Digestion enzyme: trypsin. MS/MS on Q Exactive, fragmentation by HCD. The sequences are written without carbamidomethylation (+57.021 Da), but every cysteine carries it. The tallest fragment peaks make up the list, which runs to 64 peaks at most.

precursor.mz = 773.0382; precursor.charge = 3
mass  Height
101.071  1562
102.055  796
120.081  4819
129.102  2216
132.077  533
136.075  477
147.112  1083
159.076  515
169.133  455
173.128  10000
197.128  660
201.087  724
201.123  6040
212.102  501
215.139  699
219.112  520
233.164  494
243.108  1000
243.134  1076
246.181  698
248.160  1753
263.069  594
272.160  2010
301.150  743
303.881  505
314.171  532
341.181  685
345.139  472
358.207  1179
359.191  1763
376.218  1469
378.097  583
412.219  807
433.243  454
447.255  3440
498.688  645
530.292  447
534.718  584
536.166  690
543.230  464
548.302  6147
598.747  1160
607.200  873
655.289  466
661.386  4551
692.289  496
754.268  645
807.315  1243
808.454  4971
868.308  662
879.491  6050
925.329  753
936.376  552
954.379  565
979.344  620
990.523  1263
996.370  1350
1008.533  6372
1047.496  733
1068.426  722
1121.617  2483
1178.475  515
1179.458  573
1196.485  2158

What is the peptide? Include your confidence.
SIASADM[Oxidation]DFNQLEAFLTAQTK (very high)

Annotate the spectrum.
101.071 Q immonium; 102.055 E immonium; 120.081 F immonium; 129.102 y1-H2O+; 147.112 y1+; 159.076 int. AS; 173.128 a2+; 197.128 int. LT-H2O; 201.087 int. EA; 201.123 b2+; 215.139 int. LT; 219.112 int. AF; 243.108 int. NQ; 243.134 int. LE; 248.160 y2+; 263.069 int. DM[Oxidation]; 272.160 b3+; 301.150 int. TAQ; 314.171 int. LEA; 341.181 b4-H2O+; 345.139 int. ASAD; 358.207 y3-H2O+; 359.191 b4+; 376.218 y3+; 378.097 int. DM[Oxidation]D; 412.219 b5-H2O+; 433.243 int. AFLT; 447.255 y4+; 530.292 y5-H2O+; 548.302 y5+; 661.386 y6+; 692.289 b7+; 807.315 b8+; 808.454 y7+; 879.491 y8+; 936.376 b9-H2O+; 954.379 b9+; 990.523 y9-H2O+; 1008.533 y9+; 1068.426 b10+; 1121.617 y10+; 1178.475 b11-H2O+; 1179.458 b11-NH3+; 1196.485 b11+

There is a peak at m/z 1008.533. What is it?
The ion at m/z 1008.533 is y9+, corresponding to the last 9 residues (EAFLTAQTK), charge 1+.

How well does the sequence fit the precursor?
Error -0.7 ppm vs. calculated m/z 773.0387.

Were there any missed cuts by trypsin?
None.